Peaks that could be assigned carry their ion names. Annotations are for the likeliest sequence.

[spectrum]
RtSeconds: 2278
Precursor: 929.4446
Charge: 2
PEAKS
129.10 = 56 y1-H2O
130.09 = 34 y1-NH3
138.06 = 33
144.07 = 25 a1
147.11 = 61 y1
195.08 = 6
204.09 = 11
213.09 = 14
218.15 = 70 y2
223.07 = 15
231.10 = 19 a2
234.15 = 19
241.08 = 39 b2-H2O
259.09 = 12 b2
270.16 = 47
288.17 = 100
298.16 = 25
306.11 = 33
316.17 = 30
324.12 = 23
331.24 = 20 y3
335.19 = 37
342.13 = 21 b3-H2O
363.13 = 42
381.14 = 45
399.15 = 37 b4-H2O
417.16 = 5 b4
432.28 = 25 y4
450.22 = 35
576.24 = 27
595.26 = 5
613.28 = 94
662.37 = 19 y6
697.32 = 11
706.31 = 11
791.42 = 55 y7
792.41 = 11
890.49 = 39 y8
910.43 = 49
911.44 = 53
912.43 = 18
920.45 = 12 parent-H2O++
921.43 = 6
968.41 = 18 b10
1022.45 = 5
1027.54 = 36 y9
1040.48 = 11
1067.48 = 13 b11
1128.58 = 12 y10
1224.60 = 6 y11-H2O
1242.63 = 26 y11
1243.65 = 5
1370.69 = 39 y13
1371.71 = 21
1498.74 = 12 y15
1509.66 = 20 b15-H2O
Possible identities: {"[Acetyl]-ESTGAGANTHVETETLAK": "85%"}
Mods: acetylation on the N-terminus
Formula: C76H124N22O32
Precursor error: -0.3 ppm
Share of listed intensity explained: 46%
Stretches of unproven order: E1-S2, G6-A7, T13-E14

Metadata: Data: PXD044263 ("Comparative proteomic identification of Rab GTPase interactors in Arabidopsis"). Sample: Arabidopsis thaliana. Experimental condition: strain: Col-0; material: roots; treatment: naphthyl acetic acid; dose: 5 µM; time: 3 days after treatment (17 days growth); medium: 0.3x Murashige and Skoog, 1% sucrose, liquid; extract: anti-GFP co-immunoprecipitation of crosslinked microsomes. Digestion was done with trypsin. The instrument in this experiment was Q Exactive.